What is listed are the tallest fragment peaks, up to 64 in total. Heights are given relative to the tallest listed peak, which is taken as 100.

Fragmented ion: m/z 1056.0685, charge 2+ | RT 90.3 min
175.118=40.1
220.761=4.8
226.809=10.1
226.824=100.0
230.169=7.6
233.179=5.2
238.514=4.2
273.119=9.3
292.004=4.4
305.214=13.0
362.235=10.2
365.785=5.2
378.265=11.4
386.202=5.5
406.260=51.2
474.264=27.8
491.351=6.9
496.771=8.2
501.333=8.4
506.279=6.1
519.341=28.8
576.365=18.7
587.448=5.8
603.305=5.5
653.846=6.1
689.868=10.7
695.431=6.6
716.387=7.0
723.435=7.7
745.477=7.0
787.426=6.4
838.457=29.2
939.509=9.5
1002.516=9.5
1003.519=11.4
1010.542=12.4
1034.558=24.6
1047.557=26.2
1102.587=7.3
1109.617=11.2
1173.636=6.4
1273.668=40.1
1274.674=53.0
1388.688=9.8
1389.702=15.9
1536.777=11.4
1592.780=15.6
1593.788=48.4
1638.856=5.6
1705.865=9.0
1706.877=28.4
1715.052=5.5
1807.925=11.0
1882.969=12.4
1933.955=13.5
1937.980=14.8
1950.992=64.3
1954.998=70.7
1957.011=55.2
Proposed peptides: {"[+304.2071]-TIGFDTAVNTALEAIDR": 0.99}
PTMs: a TMTpro tag on the N-terminus; Elemental formula: C86[13C]7H152N22[15N]2O31; Monoisotopic mass: 2110.1231 Da; Bonds covered: 13 of 16; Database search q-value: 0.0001; Protein match: ATP-dependent 6-phosphofructokinase (pfkA, Q6MI00); Protein positions: 144-160; Protein's organism: Bdellovibrio bacteriovorus; Precursor neutral mass: 2110.122 Da
Interpreted peaks: 1274.674 [y(12)+ iso1], 406.260 [b(1)+], 1273.668 [y(12)+], 175.118 [y(1)+], 838.457 [b(5)+], 519.341 [b(2)+], 474.264 [y(4)+], 1047.557 [p-NH3++], 576.365 [b(3)+], 1389.702 [y(13)+ iso1], 1592.780 [y(15)+], 305.214 [whole tag], 1010.542 [b(7)+], 378.265 [a(1)+], 1003.519 [y(9)+ iso1], 1109.617 [b(8)+], 1388.688 [y(13)+], 939.509 [b(6)+], 1002.516 [y(9)+], 273.119 [y(2)-NH3+], 1705.865 [y(16)+], 501.333 [b(2)-H2O+], 723.435 [b(4)+], 716.387 [y(6)+], 491.351 [a(2)+], 787.426 [y(7)+], 386.202 [y(3)-NH3+], 603.305 [y(5)+]

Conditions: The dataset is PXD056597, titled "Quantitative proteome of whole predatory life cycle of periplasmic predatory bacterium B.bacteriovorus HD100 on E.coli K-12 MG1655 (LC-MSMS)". The sample was obtained from Bdellovibrio bacteriovorus HD100. Sample conditions: strain: HD100 and K-12 MG1655; material: cell pellet; genotype: wild type; medium: Ca/HEPES buffer. The digest was prepared with trypsin. Source instrument: Orbitrap Fusion Lumos.